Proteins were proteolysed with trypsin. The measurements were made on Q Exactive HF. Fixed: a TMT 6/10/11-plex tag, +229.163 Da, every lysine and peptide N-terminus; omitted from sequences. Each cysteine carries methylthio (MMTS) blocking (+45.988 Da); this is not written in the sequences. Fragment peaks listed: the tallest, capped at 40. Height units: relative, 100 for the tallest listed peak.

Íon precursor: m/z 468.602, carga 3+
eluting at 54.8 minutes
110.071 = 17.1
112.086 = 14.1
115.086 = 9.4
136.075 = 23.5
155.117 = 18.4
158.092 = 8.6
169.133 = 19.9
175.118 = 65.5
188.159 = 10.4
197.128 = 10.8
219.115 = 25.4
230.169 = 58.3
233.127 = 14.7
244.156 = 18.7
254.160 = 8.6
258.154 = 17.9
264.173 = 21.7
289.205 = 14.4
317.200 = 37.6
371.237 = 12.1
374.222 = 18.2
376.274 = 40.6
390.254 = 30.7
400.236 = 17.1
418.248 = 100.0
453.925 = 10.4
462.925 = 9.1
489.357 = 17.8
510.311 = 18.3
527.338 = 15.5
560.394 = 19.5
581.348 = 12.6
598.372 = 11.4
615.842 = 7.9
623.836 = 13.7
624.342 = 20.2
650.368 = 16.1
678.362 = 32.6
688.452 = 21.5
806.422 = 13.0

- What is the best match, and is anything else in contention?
  STPYQAPVRR
Confidence: high, 99%

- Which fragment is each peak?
  175.12 y1, 527.34 y4, 264.17 y4++, 598.37 y5, 317.20 b1, 418.25 b2, 678.36 b4, 806.42 b5, 158.09 y1-NH3, 510.31 y4-NH3, 581.35 y5-NH3, 400.24 b2-H2O, 289.21 a1, 390.25 a2, 650.37 a4, 462.93 prec-NH3+++, 169.13 internal PV-CO, 197.13 internal PV, 112.09 imm R-NH3, 136.08 imm Y, 230.17 intact tag

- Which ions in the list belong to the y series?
  y1, y4 and y5.

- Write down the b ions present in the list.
  b1, b2, b4 and b5.